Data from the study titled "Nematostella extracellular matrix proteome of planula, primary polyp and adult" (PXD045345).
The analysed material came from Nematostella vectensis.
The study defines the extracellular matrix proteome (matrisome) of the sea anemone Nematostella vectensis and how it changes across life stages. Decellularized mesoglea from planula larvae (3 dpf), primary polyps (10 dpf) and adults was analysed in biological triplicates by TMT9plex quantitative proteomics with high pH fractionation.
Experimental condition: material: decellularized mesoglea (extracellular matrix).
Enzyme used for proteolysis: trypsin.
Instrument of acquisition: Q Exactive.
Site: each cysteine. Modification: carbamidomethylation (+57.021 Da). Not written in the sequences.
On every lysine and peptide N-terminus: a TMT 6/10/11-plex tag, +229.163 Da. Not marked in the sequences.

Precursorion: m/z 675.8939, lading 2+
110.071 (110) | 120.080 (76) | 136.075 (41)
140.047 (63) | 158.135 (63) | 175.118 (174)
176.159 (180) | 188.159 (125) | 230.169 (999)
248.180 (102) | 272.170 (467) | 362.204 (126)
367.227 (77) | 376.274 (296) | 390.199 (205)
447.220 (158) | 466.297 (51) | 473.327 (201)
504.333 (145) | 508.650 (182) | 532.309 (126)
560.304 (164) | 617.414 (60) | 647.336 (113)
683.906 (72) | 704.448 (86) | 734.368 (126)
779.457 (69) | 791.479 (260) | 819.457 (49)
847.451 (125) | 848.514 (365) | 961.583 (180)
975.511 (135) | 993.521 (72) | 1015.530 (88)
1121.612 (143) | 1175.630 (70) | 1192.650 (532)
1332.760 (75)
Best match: CGISSLQK
ID confidence: very high
Mods: only the fixed ones; Intensity explained: 50%; Cleavages seen: 7 of 7; Protein: RIB43A-like with coiled-coils protein 2 (NEMVEDRAFT_v1g233903, A7RFW4); Residues the ladder does not order: none
Peak assignments:
mz,ion
230.169,tag ion
376.274,y(1)
791.479,y(5)
390.199,b(1)
961.583,y(7)
560.304,b(3)
447.220,b(2)
504.333,y(2)
975.511,b(7)
532.309,a(3)
362.204,a(1)
734.368,b(5)
847.451,b(6)
647.336,b(4)
704.448,y(4)
617.414,y(3)
819.457,a(6)